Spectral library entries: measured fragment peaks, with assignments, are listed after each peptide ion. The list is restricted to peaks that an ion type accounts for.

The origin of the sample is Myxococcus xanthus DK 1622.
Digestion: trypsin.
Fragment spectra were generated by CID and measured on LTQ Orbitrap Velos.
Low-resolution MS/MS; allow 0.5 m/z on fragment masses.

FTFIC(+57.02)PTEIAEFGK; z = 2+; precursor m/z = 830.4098
351.3	5	y3
396.2	9	b3
481.5	11	a4
509.4	9	b4
576.4	11	y10^2
641.5	3	a5
651.4	3	b5-18
664.4	6	y6
669.3	8	b5
670.5	4	b5 M+1
706.4	16	y12^2
973.6	3	y9-18
991.5	72	y9
992.5	12	y9 M+1
1151.6	100	y10
1152.5	13	y10 M+1
1264.6	20	y11
ID confidence: 99%

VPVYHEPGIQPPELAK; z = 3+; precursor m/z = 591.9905
313.2	8	y3-18
459.2	9	b4
525.2	15	y10^2
557.4	15	y5
559.2	28	y15^3
560.8	48	b10^2
654.3	100	y6
655.5	20	y6 M+1
725.5	13	b6
739.8	6	y13^2
765.4	9	y7-17
782.5	13	y7
789.4	17	y14^2
838.1	9	y15^2
992.5	18	b9
993.7	6	b9 M+1
1049.6	6	y10
ID confidence: 99%